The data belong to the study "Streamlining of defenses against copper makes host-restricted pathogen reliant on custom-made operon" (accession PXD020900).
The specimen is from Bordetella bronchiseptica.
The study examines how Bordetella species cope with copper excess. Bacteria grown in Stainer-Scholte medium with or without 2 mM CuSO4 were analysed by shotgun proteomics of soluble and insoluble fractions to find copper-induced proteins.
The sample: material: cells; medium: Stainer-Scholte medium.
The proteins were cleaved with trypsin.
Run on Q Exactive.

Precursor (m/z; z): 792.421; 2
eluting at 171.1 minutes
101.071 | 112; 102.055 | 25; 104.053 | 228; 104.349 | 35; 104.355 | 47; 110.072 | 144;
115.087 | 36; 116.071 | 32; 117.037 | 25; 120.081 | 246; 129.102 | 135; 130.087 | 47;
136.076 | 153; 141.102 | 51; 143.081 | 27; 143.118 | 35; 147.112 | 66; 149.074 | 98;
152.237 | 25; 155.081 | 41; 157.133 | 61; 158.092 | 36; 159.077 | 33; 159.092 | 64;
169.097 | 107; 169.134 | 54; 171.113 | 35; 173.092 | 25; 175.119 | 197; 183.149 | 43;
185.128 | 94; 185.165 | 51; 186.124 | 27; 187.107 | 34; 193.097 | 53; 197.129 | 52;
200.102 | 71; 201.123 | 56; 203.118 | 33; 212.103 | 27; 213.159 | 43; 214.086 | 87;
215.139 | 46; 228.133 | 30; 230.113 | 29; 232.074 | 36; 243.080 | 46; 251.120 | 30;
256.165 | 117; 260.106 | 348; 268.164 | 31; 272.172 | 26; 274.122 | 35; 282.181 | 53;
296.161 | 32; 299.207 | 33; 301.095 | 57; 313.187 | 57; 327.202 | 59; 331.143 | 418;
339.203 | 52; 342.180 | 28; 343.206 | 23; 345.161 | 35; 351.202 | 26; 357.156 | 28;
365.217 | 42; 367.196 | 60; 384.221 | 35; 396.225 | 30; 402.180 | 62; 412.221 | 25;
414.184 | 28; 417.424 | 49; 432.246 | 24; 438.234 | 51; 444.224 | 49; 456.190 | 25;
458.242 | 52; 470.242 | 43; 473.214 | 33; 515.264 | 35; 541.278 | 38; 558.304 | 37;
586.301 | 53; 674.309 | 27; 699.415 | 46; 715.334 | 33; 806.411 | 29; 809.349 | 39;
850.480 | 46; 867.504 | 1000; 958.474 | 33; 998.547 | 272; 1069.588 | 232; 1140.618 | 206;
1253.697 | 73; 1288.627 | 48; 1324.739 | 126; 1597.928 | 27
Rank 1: MQALAAMPAPVAASVR (99%)
PTMs: none; Elemental formula: C68H118N20O19S2; Backbone bonds with an ion: 8 of 15; Protein match: HAD hydrolase, family IIB (L490_0709, A0ABR4RGF1); Protein positions: 1-16; Observed mass: 1582.827 Da; Residues the ladder does not order: M1-Q2, P8-A9, P10-V15
Peak annotations:
imm(Q): 101.071
imm(M): 104.053
internal AA-CO: 115.087
internal PA-CO: 141.102
internal AA: 143.081
internal VA-CO: 143.118
internal AL-CO: 157.133
y1-NH3: 158.092
internal AS: 159.077
internal PA: 169.097
internal PV-CO: 169.134
internal VA: 171.113
y1: 175.119
internal AL: 185.128
internal SV: 187.107
internal PV: 197.129
internal QA: 200.102
internal AAS-H2O: 212.103
internal AAS: 230.113
b2-NH3: 243.080
internal ALA: 256.165
b2: 260.106
internal APV: 268.164
internal AAM: 274.122
internal QAL: 313.187
internal ALAA: 327.202
b3: 331.143
internal APVA: 339.203
y3-H2O: 343.206
internal PAPV: 365.217
internal QALA: 384.221
b4: 444.224
b5: 515.264
a6: 558.304
b6: 586.301
y7: 699.415
y9-NH3: 850.480
y9: 867.504
y10: 998.547
y11: 1069.588
y12: 1140.618
y13: 1253.697
y14: 1324.739